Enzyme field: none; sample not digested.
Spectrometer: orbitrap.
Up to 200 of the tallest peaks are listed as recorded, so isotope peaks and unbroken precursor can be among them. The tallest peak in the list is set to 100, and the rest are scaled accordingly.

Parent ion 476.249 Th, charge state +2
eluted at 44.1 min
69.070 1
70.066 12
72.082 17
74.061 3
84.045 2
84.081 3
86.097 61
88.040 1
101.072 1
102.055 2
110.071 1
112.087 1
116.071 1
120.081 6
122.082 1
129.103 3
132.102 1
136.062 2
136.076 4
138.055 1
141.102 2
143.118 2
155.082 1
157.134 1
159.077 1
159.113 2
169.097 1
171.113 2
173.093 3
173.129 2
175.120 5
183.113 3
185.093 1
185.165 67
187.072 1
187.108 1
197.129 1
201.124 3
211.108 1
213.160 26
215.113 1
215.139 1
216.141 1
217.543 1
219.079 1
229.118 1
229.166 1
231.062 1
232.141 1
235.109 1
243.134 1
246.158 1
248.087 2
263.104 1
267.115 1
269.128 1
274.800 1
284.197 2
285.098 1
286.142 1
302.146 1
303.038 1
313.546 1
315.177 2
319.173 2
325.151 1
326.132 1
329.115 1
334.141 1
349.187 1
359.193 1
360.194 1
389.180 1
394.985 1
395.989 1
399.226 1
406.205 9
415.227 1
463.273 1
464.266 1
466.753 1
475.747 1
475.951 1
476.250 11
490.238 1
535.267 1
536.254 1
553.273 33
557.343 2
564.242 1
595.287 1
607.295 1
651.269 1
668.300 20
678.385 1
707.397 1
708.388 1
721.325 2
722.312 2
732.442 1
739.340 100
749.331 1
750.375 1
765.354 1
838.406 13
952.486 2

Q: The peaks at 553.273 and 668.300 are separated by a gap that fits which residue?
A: The distance between the peaks is 115.027, which fits the residue mass of aspartate (D), 115.027.

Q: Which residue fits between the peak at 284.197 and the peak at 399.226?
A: The peaks are 115.029 apart, matching aspartate (D) with residue mass 115.027.

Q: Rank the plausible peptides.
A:
1. IVADFSSGR [very strong]

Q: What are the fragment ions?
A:
mz,ion
72.082,immonium V
86.097,immonium L/I
88.040,immonium D
112.087,immonium R-NH3
120.081,immonium F
143.118,int. VA-CO
159.077,int. AD-CO
171.113,int. VA
175.120,y1
185.165,a2
187.072,int. AD
213.160,b2
215.113,y2-NH3
232.141,y2
235.109,int. FS
263.104,int. DF
284.197,b3
286.142,int. VAD
302.146,y3-NH3
319.173,y3
334.141,int. ADF
389.180,y4-NH3
399.226,b4
406.205,y4
476.250,precursor++
535.267,y5-H2O
553.273,y5
651.269,y6-NH3
668.300,y6
721.325,y7-H2O
722.312,y7-NH3
739.340,y7
838.406,y8

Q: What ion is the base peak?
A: m/z 739.340 represents y7, namely the last 7 residues (ADFSSGR), charge 1+.

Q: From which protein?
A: Inactive hydroxysteroid dehydrogenase-like protein 1 (HSDL1, Q3SXM5), residues 122 to 130.